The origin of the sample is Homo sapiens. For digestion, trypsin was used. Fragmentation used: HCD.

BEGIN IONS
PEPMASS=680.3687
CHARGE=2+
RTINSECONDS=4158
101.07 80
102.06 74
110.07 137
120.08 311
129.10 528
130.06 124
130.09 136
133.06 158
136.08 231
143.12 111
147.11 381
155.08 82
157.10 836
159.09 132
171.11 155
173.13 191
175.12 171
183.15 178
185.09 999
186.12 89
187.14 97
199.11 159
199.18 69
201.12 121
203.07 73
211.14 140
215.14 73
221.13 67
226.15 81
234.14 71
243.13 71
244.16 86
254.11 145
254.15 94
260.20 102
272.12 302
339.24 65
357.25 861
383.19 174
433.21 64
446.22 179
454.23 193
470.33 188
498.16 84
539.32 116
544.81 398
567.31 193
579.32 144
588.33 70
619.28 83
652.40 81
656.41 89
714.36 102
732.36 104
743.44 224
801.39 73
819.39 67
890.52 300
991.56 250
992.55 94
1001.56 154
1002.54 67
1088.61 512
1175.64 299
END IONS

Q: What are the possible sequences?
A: SPSPTFSWLPLK
How sure: 0.99
Alternative assignments: none found

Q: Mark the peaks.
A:
  185.09 b2
  357.25 y3
  157.10 a2
  129.10 y1-H2O
  1088.61 y9
  544.81 y9^2+
  147.11 y1
  120.08 immonium F
  272.12 b3
  890.52 y7
  1175.64 y10
  991.56 y8
  743.44 y6
  470.33 y4
  183.15 int LP-CO
  383.19 int PSPT
  199.11 int PT
  171.11 int PT-CO
  254.11 b3-H2O
  579.32 y10-H2O^2+
  211.14 int LP
  130.09 y1-NH3
  159.09 immonium W
  260.20 y2
  656.41 y5
  619.28 int PTFSW
  588.33 y10^2+
  339.24 y3-H2O
  433.21 int SPTF

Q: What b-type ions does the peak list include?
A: b2 and b3.

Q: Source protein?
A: Choline-phosphate cytidylyltransferase B (PCYT1B, Q9Y5K3), residues 333 to 344.

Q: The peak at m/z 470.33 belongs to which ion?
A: What appears at m/z 470.33 is y4, namely the last 4 residues (LPLK), charge 1+.

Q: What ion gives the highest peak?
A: m/z 185.09: b2, the first 2 residues (SP), charge 1+.